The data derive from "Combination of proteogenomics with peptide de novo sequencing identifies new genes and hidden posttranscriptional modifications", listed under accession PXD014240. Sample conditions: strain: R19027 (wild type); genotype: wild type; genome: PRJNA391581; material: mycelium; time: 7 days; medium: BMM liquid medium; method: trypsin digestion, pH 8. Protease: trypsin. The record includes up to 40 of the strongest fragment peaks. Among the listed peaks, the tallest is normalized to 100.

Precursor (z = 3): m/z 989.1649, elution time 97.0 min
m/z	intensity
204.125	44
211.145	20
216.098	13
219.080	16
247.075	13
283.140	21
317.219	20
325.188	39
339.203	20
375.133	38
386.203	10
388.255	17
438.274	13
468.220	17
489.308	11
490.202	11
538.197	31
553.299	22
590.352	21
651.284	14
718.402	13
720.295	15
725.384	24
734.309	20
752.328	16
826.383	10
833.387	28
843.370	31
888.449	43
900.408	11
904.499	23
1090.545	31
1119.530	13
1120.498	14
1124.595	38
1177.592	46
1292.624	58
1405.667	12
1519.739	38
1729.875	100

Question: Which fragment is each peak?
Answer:
y3	317.22
y4	388.26
y5	489.31
y6	590.35
y7	718.40
y8	904.50
y10	1090.55
y11	1177.59
y12	1292.62
y14	1519.74
y16	1729.88
b2	247.08
b3	375.13
b4	538.20
b5	651.28
b6	752.33
b6-H2O	734.31
b7-H2O	833.39
b10-H2O	1119.53
b10-NH3	1120.50
a2	219.08
internal-PI	211.15
internal-NT	216.10
internal-PIN	325.19
internal-VNTA	386.20
internal-PINL	438.27
internal-PINLD	553.30

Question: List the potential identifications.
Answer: DMQYLTVNTAVPINLDSGEWQTTAIGK
Probability: 90%

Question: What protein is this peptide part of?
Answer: P/Homo B domain-containing protein (SMACR_02938, A0A8S8ZV05), residues 425 to 451; it is shared, with other genes numbering 1.